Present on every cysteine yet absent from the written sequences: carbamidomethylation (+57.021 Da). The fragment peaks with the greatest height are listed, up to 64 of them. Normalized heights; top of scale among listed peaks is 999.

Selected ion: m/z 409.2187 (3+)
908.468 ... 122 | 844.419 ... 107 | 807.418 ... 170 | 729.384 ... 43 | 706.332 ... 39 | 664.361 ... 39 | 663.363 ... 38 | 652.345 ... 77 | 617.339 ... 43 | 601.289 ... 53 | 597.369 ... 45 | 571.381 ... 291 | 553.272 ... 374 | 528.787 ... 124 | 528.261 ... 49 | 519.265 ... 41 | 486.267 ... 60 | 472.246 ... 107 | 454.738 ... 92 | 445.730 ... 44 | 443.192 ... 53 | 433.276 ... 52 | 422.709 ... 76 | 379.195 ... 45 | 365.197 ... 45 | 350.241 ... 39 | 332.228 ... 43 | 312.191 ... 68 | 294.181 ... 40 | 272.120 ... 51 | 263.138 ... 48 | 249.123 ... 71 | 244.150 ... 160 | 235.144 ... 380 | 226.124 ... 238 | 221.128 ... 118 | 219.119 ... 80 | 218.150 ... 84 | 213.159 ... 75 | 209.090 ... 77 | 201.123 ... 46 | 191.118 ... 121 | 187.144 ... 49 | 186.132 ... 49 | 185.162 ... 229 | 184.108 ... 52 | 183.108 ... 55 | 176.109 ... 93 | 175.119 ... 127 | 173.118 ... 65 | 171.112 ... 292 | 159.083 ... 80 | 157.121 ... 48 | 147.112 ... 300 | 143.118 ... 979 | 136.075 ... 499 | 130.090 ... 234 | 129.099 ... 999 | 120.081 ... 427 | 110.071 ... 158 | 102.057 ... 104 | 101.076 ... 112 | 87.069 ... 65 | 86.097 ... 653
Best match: VAFTGSTETGKK (prob. 99%)
PTMs: none
Calculated mass: 1224.6350 Da
Cleavages seen: 7 of 11
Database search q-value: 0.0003
Measured neutral mass: 1224.634 Da
Residues the ladder does not order: V1-A2, G5-S6, T7-E8, G10-K11
Peak assignments: 120.081: imm F, 143.118: a2, 147.112: y1, 171.112: b2, 332.228: y3, 433.276: y4, 445.730: y9-H2O++, 454.738: y9++, 519.265: y10-H2O++, 663.363: y6, 807.418: y8, 908.468: y9

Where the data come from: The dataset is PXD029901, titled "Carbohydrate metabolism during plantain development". The sample was sourced from Musa AAB Group. Experimental condition: material: fruit pulp; extract: phenol extraction, ammonium acetate precipitation, tryptic digest. Peptides were produced with trypsin as the protease. Recorded on Q Exactive.